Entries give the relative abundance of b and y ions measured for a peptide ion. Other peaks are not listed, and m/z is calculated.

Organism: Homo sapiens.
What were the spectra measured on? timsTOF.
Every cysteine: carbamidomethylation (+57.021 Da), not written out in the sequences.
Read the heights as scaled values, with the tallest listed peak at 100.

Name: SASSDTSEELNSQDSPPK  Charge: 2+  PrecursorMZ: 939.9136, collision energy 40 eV
	244.166 [100.0] y2
	758.368 [95.9] y7
	985.495 [95.2] y9
	333.140 [85.6] b4
	448.167 [81.5] b5
	341.218 [65.8] y3
	428.250 [65.1] y4
	1431.660 [60.9] y13
	765.290 [54.1] b8
	894.332 [50.0] b9
	1243.580 [50.0] y11
	636.247 [47.3] b7
	872.411 [47.3] y8
	1114.537 [37.0] y10
	671.336 [32.2] y6
	549.215 [31.5] b6
	1330.612 [29.4] y12
	543.277 [26.0] y5
	1007.416 [22.6] b10
	1538.609 [22.6] b15
	1121.459 [21.2] b11
	1208.491 [19.9] b12

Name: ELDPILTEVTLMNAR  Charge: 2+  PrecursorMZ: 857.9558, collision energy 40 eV
	358.161 [100.0] b3
	782.429 [100.0] b7
	568.298 [86.3] b5
	491.239 [85.3] y4
	360.199 [84.3] y3
	705.371 [73.5] y6
	1034.530 [69.6] y9
	933.482 [63.7] y8
	1260.698 [58.8] y11
	1147.614 [55.9] y10
	681.382 [47.1] b6
	1357.751 [45.1] y12
	455.214 [41.2] b4
	804.440 [38.2] y7
	911.472 [36.3] b8
	604.324 [35.3] y5
	1010.540 [27.4] b9

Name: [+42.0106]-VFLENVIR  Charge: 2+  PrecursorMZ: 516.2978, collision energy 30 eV
	630.357 [100.0] y5
	890.509 [91.9] y7
	743.441 [61.7] y6
	289.155 [31.5] b2
	857.477 [26.0] b7
	645.324 [22.4] b5
	387.271 [20.7] y3
	501.314 [19.4] y4
	288.203 [18.4] y2
	531.281 [10.3] b4

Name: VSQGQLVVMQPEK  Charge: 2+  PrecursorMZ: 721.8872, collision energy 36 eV
	373.208 [100.0] y3
	731.376 [63.1] y6
	632.307 [49.7] y5
	613.330 [47.9] b6
	830.444 [41.4] y7
	712.399 [27.4] b7
	811.467 [24.4] b8
	1128.608 [23.2] y10
	501.267 [20.2] y4
	943.528 [15.6] y8
	276.155 [13.9] y2
	372.188 [13.3] b4
	1071.587 [12.2] y9
	315.166 [9.6] b3
	500.246 [9.6] b5
	1070.566 [8.6] b10
	1167.619 [7.3] b11
	1296.662 [5.7] b12
	1256.667 [4.9] y11
	942.508 [4.8] b9
	1343.699 [3.2] y12

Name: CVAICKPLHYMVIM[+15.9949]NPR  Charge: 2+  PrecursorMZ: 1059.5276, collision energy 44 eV
	1039.506 [100.0] y8
	1289.649 [93.4] y10
	646.334 [41.3] y5
	1079.549 [25.6] b9
	829.406 [21.5] b7

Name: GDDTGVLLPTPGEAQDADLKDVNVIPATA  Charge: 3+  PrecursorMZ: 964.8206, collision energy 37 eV
	359.193 [100.0] y4
	771.388 [42.0] b8
	514.293 [33.5] y10^2
	1211.093 [30.7] b24^2
	962.487 [25.5] y19^2
	913.960 [25.1] y18^2
	545.220 [21.4] b6
	1161.558 [21.0] b23^2
	997.489 [20.2] b20^2
	1267.635 [19.8] b25^2
	658.304 [19.5] b7
	571.345 [18.9] y6
	472.277 [17.7] y5
	1061.537 [16.7] y21^2
	446.152 [15.4] b5
	969.489 [14.6] b10
	784.456 [13.8] y8
	1351.680 [13.8] b27^2
	685.388 [13.2] y7
	1055.003 [11.5] b21^2
	1104.537 [9.9] b22^2
	1323.643 [9.7] b14
	1118.079 [8.9] y22^2
	1255.689 [8.6] y12
	1174.621 [7.4] y23^2
	262.140 [6.6] y3